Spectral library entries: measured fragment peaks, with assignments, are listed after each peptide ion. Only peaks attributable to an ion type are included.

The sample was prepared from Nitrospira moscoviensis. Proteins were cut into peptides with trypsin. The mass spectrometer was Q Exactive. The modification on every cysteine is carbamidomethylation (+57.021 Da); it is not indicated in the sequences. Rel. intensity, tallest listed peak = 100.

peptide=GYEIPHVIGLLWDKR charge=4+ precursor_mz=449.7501
136.075  100 imm Y;
143.596  2 y2-NH3²⁺;
159.091  16 imm W;
175.118  14 y1;
185.163  4 internal-VI-CO;
193.096  75 a2;
207.122  5 internal-PH-CO;
209.138  5 internal-HV-CO;
213.158  2 internal-VI;
221.091  6 b2;
235.118  34 internal-PH;
237.133  5 internal-HV;
270.179  2 internal-VIG;
286.185  2 y2-NH3;
293.109  2 internal-YE;
302.663  7 y4²⁺;
303.212  46 y2;
334.185  6 internal-PHV;
359.204  5 y5²⁺;
407.241  2 internal-HVIG;
412.909  2 y10³⁺;
418.239  11 y3;
445.262  7 y11³⁺;
447.268  3 internal-IPHV;
500.798  3 y8²⁺;
504.291  7 internal-PHVIG;
550.330  3 y9²⁺;
604.317  20 y4;
617.377  8 internal-PHVIGL;
618.863  5 y10²⁺;
667.385  3 y11²⁺;
717.402  6 y5;
887.508  10 y7;
1000.587  12 y8
Certainty: secure

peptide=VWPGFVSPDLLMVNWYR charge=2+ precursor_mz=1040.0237
159.090  11 imm W;
175.118  26 y1;
258.159  17 a2;
286.153  17 b2;
300.117  4 internal-SPD;
302.148  100 internal-PGF;
304.163  4 internal-GFV;
338.182  6 y2;
401.217  24 internal-PGFV;
413.202  5 internal-SPDL;
439.250  4 internal-PDLL;
488.248  18 internal-PGFVS;
524.260  7 y3;
621.278  4 y4-NH3;
638.300  13 y4;
737.371  11 y5;
868.408  21 y6;
981.491  14 y7;
1094.574  35 y8;
1209.610  8 y9;
1306.654  91 y10;
1393.688  78 y11;
1492.753  26 y12;
1696.845  11 y14;
1793.894  25 y15
Certainty: secure

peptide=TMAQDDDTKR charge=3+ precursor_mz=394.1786
84.045  27 imm Q-NH3;
84.081  100 imm K-NH3;
88.040  9 imm D;
101.071  13 imm Q;
104.053  12 imm M;
112.087  24 imm R-NH3;
158.092  6 y1-NH3;
175.118  68 y1;
202.634  7 y3²⁺;
205.100  29 a2;
388.506  11 precursor-NH3³⁺;
404.259  15 y3;
430.197  12 y7-H2O²⁺;
430.691  23 y7-NH3²⁺;
519.285  12 y4;
634.308  8 y5;
749.339  23 y6
Certainty: secure